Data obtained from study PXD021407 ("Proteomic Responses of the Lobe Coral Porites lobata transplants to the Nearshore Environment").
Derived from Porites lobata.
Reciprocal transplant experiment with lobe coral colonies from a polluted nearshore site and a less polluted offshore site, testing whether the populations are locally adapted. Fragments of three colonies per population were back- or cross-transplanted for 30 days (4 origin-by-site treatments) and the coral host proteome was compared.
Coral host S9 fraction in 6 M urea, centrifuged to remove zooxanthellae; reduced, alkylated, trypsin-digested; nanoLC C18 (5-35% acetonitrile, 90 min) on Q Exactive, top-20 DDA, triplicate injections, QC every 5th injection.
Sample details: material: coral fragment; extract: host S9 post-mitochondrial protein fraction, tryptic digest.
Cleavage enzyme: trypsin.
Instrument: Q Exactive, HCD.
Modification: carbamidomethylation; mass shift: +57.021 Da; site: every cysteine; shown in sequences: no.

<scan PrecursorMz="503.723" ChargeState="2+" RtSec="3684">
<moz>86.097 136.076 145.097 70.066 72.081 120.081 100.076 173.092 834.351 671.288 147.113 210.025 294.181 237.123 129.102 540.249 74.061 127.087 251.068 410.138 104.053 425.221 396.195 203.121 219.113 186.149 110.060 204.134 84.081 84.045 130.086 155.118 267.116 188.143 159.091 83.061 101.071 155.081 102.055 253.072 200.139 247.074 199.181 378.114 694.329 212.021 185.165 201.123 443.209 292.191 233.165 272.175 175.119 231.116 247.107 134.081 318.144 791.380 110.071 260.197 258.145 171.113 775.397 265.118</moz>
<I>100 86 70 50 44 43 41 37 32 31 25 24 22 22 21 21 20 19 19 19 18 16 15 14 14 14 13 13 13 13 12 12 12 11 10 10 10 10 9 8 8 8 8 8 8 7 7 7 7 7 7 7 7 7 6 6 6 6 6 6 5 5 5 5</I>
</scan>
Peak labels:
ion	m/z
y1	147.113
y2	294.181
y3	425.221
y4	540.249
y5	671.288
y6	834.351
b2	173.092
y1-H2O	129.102
y1-NH3	130.086
b2-H2O	155.081
b3-H2O	318.144
a2	145.097
internal MDM	378.114
internal YMD	410.138
T immonium	74.061
K-NH3 immonium	84.081
M immonium	104.053
F immonium	120.081
Y immonium	136.076
Proposed sequence: ATYMDMFK [99%]
Mods: none | Intensity explained: 44% | Bonds covered: 6 of 7 | Protein: Rhodanese domain-containing protein (PLOB_00043910, A0ABN8PK52) | Protein's organism: Porites lobata | Measured neutral mass: 1005.431 Da